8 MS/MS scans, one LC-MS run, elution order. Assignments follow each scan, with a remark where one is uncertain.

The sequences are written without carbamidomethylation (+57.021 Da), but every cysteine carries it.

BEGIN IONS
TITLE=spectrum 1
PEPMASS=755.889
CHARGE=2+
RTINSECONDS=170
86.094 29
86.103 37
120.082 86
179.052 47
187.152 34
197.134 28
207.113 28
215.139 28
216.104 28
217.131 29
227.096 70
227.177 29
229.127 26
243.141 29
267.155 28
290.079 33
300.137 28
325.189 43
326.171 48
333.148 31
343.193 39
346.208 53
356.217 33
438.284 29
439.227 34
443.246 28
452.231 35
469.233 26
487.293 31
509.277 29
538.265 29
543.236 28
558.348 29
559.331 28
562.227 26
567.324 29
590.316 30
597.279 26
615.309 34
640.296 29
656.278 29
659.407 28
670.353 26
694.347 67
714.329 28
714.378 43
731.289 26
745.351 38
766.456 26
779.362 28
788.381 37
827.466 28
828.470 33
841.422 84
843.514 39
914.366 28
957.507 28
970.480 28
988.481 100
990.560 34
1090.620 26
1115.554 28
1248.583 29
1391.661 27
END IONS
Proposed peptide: no peptide assigned
Observed mass: 1509.763 Da

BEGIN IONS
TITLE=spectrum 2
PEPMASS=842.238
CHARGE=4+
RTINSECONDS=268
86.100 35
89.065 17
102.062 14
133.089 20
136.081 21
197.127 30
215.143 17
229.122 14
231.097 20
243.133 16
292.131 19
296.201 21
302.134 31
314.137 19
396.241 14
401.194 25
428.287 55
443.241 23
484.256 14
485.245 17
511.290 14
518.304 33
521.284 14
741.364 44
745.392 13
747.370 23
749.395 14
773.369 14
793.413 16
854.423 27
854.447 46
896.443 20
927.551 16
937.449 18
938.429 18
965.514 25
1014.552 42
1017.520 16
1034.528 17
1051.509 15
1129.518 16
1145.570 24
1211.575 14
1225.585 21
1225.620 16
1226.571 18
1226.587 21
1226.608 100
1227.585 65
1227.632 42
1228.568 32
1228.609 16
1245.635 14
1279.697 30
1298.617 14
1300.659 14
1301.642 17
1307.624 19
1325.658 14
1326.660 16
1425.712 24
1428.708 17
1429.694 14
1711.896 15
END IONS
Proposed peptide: no peptide assigned
Observed mass: 3364.923 Da
A peptide near this m/z would explain some peaks: HLAQAGYIYQVGSGIYNFLPLAK (3+), giving y4 428.29, b5 521.28, b7 741.36, b8 854.45, b9 1017.52, b10 1145.57, y12 1279.70

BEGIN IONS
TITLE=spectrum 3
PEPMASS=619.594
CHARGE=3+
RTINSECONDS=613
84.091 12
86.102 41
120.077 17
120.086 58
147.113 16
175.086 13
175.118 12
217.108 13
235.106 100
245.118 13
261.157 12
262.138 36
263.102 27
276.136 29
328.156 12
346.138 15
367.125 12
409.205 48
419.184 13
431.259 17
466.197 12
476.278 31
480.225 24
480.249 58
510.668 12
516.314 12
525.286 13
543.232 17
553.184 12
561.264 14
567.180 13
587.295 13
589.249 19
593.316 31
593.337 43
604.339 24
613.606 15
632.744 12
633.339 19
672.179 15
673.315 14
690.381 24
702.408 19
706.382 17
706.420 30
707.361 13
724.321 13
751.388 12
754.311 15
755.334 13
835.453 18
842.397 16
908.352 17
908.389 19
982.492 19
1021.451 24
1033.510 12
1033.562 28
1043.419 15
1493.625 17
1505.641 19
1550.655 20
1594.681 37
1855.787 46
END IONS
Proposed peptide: no reliable match
Observed mass: 1855.760 Da

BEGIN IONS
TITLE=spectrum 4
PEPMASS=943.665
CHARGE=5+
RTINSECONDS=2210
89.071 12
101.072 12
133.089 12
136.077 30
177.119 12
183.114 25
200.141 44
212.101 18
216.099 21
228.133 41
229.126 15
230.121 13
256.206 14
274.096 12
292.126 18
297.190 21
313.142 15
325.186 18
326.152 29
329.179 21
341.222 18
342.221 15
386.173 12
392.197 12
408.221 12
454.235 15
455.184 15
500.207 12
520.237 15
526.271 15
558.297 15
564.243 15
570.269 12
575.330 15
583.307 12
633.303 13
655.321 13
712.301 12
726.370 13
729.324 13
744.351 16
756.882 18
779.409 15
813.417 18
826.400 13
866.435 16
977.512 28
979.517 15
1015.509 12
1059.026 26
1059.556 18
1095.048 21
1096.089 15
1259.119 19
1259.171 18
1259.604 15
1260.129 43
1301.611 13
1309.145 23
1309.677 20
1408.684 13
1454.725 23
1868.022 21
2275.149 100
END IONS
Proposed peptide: no reliable match
Observed mass: 4713.289 Da

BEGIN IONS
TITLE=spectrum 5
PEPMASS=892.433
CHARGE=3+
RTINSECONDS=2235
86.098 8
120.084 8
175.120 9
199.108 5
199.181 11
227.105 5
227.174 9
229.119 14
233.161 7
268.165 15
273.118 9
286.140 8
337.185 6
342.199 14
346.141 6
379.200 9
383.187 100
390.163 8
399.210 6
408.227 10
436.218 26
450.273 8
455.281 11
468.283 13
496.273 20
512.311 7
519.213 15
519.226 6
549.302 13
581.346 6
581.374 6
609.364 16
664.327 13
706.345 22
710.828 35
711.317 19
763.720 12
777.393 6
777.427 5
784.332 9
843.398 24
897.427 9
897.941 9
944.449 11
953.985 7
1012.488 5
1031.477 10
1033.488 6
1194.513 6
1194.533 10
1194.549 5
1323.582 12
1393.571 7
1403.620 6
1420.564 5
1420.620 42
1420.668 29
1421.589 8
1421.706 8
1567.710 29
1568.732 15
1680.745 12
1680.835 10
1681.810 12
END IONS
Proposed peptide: unknown
Observed mass: 2674.277 Da

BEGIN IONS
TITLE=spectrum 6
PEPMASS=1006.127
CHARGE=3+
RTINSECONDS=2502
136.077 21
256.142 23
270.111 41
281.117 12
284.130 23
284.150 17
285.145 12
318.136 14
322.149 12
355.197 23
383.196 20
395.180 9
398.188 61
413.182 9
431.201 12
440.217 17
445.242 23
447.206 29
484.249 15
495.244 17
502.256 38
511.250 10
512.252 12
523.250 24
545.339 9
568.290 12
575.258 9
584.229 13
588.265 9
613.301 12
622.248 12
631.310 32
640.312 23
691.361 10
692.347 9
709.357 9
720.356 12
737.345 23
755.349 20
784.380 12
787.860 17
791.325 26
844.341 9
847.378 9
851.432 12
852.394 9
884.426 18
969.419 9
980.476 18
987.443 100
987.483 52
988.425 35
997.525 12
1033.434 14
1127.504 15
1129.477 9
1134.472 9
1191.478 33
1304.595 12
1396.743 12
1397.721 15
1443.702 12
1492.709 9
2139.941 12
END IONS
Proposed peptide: LFPWNPIEPWYPGDLGM(ox)PVCEGPGGSK (90%)
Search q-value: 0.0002; Protein match: Formamidase (amiF, O25836); Location: 134-160; Observed mass: 3015.359 Da
Fragment matches:
987.44	y10
502.26	y6
631.31	y7
791.33	y8
445.24	y5
640.31	b5-H2O
136.08	imm(Y)
980.48	b8-NH3
1127.50	y12-CH4SO
484.25	y6-H2O
997.53	b8
1304.60	y13
1443.70	b11
613.30	y7-H2O
851.43	b7-NH3
413.18	EPW internal
1134.47	y11

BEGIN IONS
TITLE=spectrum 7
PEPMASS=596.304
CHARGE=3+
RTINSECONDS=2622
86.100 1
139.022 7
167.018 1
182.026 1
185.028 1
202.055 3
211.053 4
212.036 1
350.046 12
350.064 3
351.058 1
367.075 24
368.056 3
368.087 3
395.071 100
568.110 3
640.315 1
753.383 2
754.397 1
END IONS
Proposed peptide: unknown
Observed mass: 1785.890 Da

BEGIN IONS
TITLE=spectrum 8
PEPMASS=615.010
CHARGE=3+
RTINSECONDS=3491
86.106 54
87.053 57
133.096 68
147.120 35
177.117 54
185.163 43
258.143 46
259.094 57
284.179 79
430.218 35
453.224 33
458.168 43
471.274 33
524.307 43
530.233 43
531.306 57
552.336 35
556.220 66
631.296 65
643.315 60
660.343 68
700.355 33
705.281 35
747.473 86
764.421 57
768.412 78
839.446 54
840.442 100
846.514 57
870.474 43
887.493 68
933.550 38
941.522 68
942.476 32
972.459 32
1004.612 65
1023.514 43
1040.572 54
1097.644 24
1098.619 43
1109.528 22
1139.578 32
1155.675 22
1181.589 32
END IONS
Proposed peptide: no peptide assigned
Observed mass: 1842.008 Da

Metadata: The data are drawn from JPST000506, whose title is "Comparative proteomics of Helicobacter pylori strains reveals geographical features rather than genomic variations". The sample: organism: Helicobacter pylori. The proteins had been digested by trypsin.